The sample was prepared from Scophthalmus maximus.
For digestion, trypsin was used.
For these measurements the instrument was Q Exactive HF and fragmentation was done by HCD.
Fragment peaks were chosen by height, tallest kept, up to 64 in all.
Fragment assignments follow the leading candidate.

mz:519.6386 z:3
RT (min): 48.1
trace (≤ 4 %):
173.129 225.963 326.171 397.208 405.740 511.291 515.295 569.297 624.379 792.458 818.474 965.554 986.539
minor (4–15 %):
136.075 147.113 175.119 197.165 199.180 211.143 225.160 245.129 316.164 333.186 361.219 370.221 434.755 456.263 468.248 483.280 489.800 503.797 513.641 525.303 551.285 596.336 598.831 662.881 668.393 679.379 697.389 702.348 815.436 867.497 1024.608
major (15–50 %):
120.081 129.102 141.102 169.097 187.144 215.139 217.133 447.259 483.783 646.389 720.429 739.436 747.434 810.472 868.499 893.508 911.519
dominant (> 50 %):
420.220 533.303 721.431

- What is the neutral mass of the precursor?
  Computed: 1555.894 Da. Method: (m/z − 1.00728) × 3.

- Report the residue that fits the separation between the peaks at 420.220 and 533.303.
  A gap of 113.083 fits leucine or isoleucine (L/I), residue mass 113.084.

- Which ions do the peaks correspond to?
  175.119 y1+, 333.186 y3+, 420.220 y4+, 533.303 y5+, 646.389 y6+, 747.434 y7+, 818.474 y8+, 215.139 b2+, 668.393 b6+, 739.436 b7+, 370.221 b7++, 810.472 b8+, 405.740 b8++, 911.519 b9+, 456.263 b9++, 1024.608 b10+, 316.164 y3-NH3+, 515.295 y5-H2O+, 598.831 y12-H2O++, 662.881 y13-H2O++, 721.431 b7-H2O+, 361.219 b7-H2O++, 792.458 b8-H2O+, 893.508 b9-H2O+, 447.259 b9-H2O++, 503.797 b10-H2O++, 187.144 a2+, 211.143 int(PL), 326.171 int(PLD), 397.208 int(PLDA), 468.248 int(PLDAA), 569.297 int(PLDAAT)

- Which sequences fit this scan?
  TIKPLDAATILSSAR, probability 99%

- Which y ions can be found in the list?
  y1, y3, y4, y5, y6, y7 and y8.

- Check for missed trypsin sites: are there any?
  No site was missed.

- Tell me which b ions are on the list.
  b2, b6, b7, b8, b9 and b10.

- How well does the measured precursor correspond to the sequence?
  The calculated m/z comes out at 519.6384, for an error of +0.4 ppm.